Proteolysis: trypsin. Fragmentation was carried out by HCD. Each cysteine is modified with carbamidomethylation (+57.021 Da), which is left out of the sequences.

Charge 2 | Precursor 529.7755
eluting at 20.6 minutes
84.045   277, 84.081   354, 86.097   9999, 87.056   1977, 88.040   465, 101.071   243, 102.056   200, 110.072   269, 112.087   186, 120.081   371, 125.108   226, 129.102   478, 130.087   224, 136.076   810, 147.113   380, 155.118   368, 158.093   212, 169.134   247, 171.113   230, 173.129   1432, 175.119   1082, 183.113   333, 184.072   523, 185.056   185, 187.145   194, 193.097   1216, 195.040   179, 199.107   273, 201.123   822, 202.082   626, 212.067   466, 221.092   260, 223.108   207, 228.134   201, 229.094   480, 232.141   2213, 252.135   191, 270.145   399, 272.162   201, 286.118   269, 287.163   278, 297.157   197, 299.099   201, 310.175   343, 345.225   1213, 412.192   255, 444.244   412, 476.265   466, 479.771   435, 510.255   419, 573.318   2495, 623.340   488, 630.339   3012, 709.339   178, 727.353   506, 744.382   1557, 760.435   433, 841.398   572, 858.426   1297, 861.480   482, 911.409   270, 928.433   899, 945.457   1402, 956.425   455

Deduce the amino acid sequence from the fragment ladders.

Precursor neutral mass is 1057.536 Da (m/z 529.7755, charge state 2+).

In the y series, reading runs from the C-terminus and begins at water plus a proton (19.018):
y1 175.119: +156.101 = R
y2 232.141: +57.022 = G
y3 345.225: +113.084 = L/I
y4 476.265: +131.040 = M
y5 573.318: +97.053 = P
y6 630.339: +57.021 = G
y7 744.382: +114.043 = N
y8 858.426: +114.044 = N
y9 945.457: +87.031 = S
From the last y ion to the whole peptide (MH+): 113.09 = L/I

Match: LSNNGPMLGR, calculated mass 1057.534 Da. The ladders do not distinguish L from I.

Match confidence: firm, 99%
Assignments:
86.10,immonium L/I
87.06,immonium N
112.09,immonium R-NH3
158.09,y1-NH3
171.11,internal LG
173.13,a2
175.12,y1
183.11,b2-H2O
184.07,internal SN-H2O
201.12,b2
202.08,internal SN
229.09,internal NN
232.14,y2
287.16,y5(2+)
297.16,b3-H2O
345.23,y3
476.27,y4
573.32,y5
630.34,y6
727.35,y7-NH3
744.38,y7
841.40,y8-NH3
858.43,y8
928.43,y9-NH3
945.46,y9